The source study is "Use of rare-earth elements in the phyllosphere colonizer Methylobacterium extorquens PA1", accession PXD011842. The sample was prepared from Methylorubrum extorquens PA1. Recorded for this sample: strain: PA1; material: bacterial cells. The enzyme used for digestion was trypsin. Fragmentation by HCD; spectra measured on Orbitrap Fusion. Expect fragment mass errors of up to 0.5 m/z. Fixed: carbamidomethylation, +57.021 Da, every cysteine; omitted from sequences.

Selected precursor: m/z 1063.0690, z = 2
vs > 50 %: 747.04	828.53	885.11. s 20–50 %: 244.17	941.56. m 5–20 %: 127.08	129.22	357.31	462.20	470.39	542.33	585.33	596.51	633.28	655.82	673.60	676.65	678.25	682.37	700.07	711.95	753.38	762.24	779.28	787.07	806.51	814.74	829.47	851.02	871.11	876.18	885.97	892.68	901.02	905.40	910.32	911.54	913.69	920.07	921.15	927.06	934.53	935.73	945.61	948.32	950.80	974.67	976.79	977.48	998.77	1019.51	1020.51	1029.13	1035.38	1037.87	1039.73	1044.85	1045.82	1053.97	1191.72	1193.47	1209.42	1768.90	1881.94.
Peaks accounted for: y(2)+ 244.17, y(3)+ 357.31, y(4)+ 470.39, y(5)+ 633.28, y(11)+ 1191.72, y(11)++ 596.51, b(5)+ 585.33, b(6)+ 682.37, b(8)+ 934.53, b(11)+ 1193.47, b(14)++ 747.04, b(15)++ 828.53, b(16)+ 1768.90, b(16)++ 885.11, b(17)+ 1881.94, b(17)++ 941.56, precursor-H2O++ 1053.97, b(8)+ isotope 935.73
Sequence: RLTLTPHDGSDAVEYLIPK
Probability: 99%
Mods: none
Molecular formula: C95H153N25O30
Calculated monoisotopic mass: 2124.1215 Da
Error: +0.9 ppm
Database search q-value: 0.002
Protein: DNA-directed RNA polymerase subunit beta' (rpoC, A9W8N9)
Taxon: Methylorubrum extorquens
Residues the ladder does not order: R1-T5, H7-D8, G9-D11, A12-E14, P18-K19